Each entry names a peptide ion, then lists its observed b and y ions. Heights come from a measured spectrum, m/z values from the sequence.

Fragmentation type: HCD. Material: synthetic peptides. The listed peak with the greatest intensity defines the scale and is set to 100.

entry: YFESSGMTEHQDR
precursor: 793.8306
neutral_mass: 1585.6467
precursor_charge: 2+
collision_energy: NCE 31
mz_array: [175.119, 290.146, 311.139, 393.180, 418.204, 440.182, 458.701, 487.211, 527.214, 530.727, 555.263, 574.243, 638.765, 671.267, 684.306, 712.299, 785.354, 903.355, 916.394, 973.416, 1060.448, 1147.480, 1169.457, 1276.522, 1412.542, 1423.591]
intensity_array: [23, 9, 62, 2, 18, 17, 3, 8, 4, 13, 48, 28, 25, 1, 23, 21, 49, 1, 21, 68, 64, 100, 2, 87, 3, 9]
annotation: ["y1", "y2", "b2", "y6²⁺", "y3", "b3", "y7²⁺", "y8²⁺", "b4", "y9²⁺", "y4", "y10²⁺", "y11²⁺", "b6", "y5", "y12²⁺", "y6", "b8", "y7", "y8", "y9", "y10", "b10", "y11", "b12", "y12"]

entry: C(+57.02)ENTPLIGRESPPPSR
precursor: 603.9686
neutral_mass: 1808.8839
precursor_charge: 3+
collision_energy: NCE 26
mz_array: [290.081, 404.123, 491.757, 505.171, 548.299, 553.309, 604.841, 653.367, 703.891, 760.913, 825.434]
intensity_array: [20, 8, 16, 12, 8, 8, 8, 100, 24, 88, 8]
annotation: ["b2", "b3", "y9²⁺", "b4", "y10²⁺", "y5", "y11²⁺", "y12²⁺", "y13²⁺", "y14²⁺", "y15²⁺"]

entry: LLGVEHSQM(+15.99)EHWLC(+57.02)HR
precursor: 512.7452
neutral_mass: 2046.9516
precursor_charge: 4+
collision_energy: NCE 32
mz_array: [175.119, 227.175, 312.178, 386.190, 454.719, 472.209, 512.891, 555.905, 585.293, 588.928, 592.758, 607.935, 625.287, 645.630, 656.787, 700.303, 768.833, 771.372, 833.354, 908.431, 911.399]
intensity_array: [14, 13, 6, 5, 6, 15, 18, 9, 24, 6, 3, 100, 5, 37, 3, 25, 22, 25, 11, 5, 3]
annotation: ["y1", "b2", "y2", "y5²⁺", "y6²⁺", "y3", "y11³⁺", "y12³⁺", "y4", "y13³⁺", "y8²⁺", "y14³⁺", "b15³⁺", "y15³⁺", "y9²⁺", "y10²⁺", "y11²⁺", "y5", "y12²⁺", "y6", "y14²⁺"]

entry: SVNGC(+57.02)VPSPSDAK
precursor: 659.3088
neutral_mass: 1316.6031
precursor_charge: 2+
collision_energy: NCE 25
mz_array: [147.113, 187.108, 218.150, 301.151, 358.172, 509.237, 517.262, 518.203, 566.259, 604.294, 617.271, 701.346, 800.415, 960.445, 1017.467, 1100.468, 1131.510]
intensity_array: [2, 10, 3, 6, 4, 2, 11, 4, 13, 3, 8, 100, 18, 8, 13, 1, 15]
annotation: ["y1", "b2", "y2", "b3", "b4", "y10²⁺", "y5", "b5", "y11²⁺", "y6", "b6", "y7", "y8", "y9", "y10", "b11", "y11"]

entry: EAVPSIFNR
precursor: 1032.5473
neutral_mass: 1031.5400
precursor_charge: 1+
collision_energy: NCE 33
mz_array: [175.119, 201.087, 289.162, 300.155, 436.230, 549.314, 733.399, 744.393, 903.505]
intensity_array: [100, 26, 19, 32, 33, 17, 48, 17, 97]
annotation: ["y1", "b2", "y2", "b3", "y3", "y4", "y6", "b7", "y8"]

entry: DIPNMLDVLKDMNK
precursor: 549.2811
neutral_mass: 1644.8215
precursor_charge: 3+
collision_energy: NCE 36
mz_array: [147.113, 229.118, 261.156, 374.705, 392.196, 424.239, 481.752, 507.223, 538.294, 571.254, 603.815, 635.318, 660.836, 709.363, 748.402, 847.471, 962.498, 1075.582, 1206.622]
intensity_array: [49, 49, 33, 12, 49, 21, 9, 93, 9, 72, 35, 95, 40, 35, 74, 49, 100, 77, 35]
annotation: ["y1", "b2", "y2", "y6²⁺", "y3", "y7²⁺", "y8²⁺", "y4", "y9²⁺", "b5", "y10²⁺", "y5", "y11²⁺", "y12²⁺", "y6", "y7", "y8", "y9", "y10"]

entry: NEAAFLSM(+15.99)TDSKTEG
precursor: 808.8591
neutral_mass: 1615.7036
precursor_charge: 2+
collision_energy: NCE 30
mz_array: [244.093, 306.130, 315.130, 386.167, 434.225, 521.257, 533.235, 636.284, 646.320, 733.352, 737.331, 884.367, 971.399, 1084.483, 1231.551, 1302.588, 1373.625]
intensity_array: [100, 8, 92, 54, 11, 16, 21, 11, 6, 6, 15, 10, 46, 32, 40, 21, 16]
annotation: ["b2", "y3", "b3", "b4", "y4", "y5", "b5", "y6", "b6", "b7", "y7", "y8", "y9", "y10", "y11", "y12", "y13"]

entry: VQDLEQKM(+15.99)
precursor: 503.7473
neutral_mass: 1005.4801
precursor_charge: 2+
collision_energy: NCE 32
mz_array: [166.053, 228.134, 294.148, 343.161, 422.207, 454.213, 551.249, 585.288, 664.333, 779.360, 907.419]
intensity_array: [100, 16, 21, 10, 10, 2, 8, 2, 9, 25, 3]
annotation: ["y1", "b2", "y2", "b3", "y3", "y7²⁺", "y4", "b5", "y5", "y6", "y7"]